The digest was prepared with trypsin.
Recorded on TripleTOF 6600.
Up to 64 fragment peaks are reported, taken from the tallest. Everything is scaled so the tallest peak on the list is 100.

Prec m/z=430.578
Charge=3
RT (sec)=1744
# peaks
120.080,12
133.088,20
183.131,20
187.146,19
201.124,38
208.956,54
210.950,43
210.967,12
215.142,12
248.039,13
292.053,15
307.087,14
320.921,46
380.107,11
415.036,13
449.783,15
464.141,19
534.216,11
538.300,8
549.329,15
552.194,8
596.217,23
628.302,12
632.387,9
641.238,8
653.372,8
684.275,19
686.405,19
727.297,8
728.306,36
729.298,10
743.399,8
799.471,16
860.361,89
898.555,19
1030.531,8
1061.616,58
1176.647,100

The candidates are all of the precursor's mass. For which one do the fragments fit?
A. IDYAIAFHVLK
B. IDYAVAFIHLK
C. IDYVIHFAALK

C.

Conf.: very high, 98%
Peak labels: 120.080 imm F, 201.124 a2, 449.783 y8 2+, 549.329 y5, 686.405 y6, 799.471 y7, 898.555 y8, 1030.531 b9, 1061.616 y9, 1176.647 y10